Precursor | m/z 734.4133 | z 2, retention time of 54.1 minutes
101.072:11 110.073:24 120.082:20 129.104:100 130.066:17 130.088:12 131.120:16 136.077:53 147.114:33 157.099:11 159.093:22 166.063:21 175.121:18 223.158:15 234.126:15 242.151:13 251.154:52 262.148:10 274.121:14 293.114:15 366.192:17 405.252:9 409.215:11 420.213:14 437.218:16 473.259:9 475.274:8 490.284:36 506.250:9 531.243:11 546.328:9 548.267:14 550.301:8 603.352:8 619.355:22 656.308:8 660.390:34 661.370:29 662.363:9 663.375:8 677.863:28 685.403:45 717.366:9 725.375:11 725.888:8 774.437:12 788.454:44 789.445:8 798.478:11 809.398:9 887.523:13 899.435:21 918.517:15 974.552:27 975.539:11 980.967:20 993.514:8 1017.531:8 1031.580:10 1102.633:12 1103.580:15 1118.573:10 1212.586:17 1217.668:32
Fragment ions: y1 147.114 | y5 546.328 | y8 918.517 | y9 1031.580 | y10 1102.633 | y11 1217.668 | y12^2 677.863 | b2 251.154 | b4 437.218 | b5 550.301 | b7 809.398 | b9 993.514 | y1-H2O 129.104 | y1-NH3 130.088 | b10-H2O 1103.580 | a2 223.158 | parent-NH3^2 725.888 | imm Q 101.072 | imm H 110.073
Proposed peptides:
1. LHDALC[Carbamidomethyl]VLAQTVK - secure, 99%
Calculated monoisotopic mass: 1466.7915 Da
Precursor error: +14.0 ppm
Bond coverage: 9 of 12
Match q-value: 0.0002
Protein: T-complex protein 1 subunit beta (CCT2, P78371)
Protein positions: 390-402
Observed mass: 1466.812 Da

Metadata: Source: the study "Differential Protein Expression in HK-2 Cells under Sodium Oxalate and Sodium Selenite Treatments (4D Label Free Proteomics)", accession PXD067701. Sample: Homo sapiens. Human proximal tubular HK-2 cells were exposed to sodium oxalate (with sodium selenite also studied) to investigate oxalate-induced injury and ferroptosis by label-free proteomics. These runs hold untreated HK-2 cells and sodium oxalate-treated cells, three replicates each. Sample details: strain: HK-2; material: cells. The digest was prepared with trypsin. Precursors were fragmented using HCD; instrument: Q Exactive.